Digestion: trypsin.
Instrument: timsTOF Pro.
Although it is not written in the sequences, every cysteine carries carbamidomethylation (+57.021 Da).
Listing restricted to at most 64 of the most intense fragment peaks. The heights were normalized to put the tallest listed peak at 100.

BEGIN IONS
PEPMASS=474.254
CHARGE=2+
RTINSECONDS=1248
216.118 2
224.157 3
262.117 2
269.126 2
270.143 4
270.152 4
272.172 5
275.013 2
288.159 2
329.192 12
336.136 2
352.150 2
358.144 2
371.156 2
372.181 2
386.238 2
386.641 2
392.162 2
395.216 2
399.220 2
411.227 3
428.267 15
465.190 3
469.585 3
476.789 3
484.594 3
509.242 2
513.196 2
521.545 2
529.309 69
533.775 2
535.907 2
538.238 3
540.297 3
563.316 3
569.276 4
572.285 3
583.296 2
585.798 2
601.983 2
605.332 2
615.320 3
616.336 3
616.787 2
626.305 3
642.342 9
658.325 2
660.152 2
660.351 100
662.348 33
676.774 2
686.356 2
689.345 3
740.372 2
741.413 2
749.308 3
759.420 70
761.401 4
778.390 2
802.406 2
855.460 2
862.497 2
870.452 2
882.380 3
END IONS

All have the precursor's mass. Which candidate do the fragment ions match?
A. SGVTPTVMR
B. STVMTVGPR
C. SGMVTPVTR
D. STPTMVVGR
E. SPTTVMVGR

B = STVMTVGPR. The b and y ion matches total 1 for A, 7 for B, 0 for C, 1 for D and 0 for E.

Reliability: 0.99
Annotation: 272.172: y2, 329.192: y3, 428.267: y4, 529.309: y5, 660.351: y6, 759.420: y7, 288.159: b3, 642.342: y6-H2O, 741.413: y7-H2O, 270.143: b3-H2O, 658.325: b7-H2O